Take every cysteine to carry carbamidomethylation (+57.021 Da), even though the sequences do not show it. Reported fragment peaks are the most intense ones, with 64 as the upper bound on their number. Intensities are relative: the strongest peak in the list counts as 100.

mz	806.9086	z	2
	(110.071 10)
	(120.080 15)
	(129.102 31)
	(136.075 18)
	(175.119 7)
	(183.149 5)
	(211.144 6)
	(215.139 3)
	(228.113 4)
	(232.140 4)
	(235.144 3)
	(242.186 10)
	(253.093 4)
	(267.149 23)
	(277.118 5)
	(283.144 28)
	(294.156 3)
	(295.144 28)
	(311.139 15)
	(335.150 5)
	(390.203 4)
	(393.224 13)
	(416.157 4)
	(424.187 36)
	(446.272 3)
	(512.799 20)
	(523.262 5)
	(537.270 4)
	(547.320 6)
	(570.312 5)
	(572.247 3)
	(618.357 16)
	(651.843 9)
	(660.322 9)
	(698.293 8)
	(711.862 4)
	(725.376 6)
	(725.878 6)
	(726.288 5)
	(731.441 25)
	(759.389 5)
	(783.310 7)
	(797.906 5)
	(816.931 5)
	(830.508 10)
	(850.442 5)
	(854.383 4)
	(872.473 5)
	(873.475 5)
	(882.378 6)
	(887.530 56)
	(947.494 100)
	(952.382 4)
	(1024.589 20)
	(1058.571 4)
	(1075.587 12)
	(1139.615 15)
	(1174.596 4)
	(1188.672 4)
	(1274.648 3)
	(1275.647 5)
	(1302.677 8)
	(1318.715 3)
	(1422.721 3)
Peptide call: YFYDHGVIATLTGR, confident, 99%
Modifications: none
Molecular formula: C75H109N19O21
Calculated mass: 1611.8045 Da
Precursor error: -1.2 ppm
Explained intensity: 49%
Ions assigned:
110.071 → H immonium
120.080 → F immonium
136.075 → Y immonium
175.119 → y1
215.139 → TL internal
232.140 → y2
253.093 → DH internal
283.144 → a2
294.156 → HGV internal
311.139 → b2
416.157 → YDH internal
446.272 → y4
512.799 → y10^2
547.320 → y5
570.312 → y11^2
618.357 → y6
651.843 → y12^2
698.293 → a5
725.376 → y13^2
725.878 → y13^2 13C
726.288 → b5
731.441 → y7
783.310 → b6
797.906 → parent-18^2
830.508 → y8
854.383 → a7
882.378 → b7
887.530 → y9
1024.589 → y10
1139.615 → y11
1302.677 → y12
Further peaks fit a co-eluting peptide: FFELKPAATVDAFR, 2+, precursor 806.43. Ions: b2 295.144, y3 393.224, b3 424.187, b4 537.270, y8 850.442, y9 947.494, y10 1075.587, y11 1188.672

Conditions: Sample: Prevotella intermedia ATCC 25611 = DSM 20706. Sample details: strain: ATCC 25611. Proteolysis was carried out with trypsin. Measurements were performed with Orbitrap Fusion Lumos as the instrument.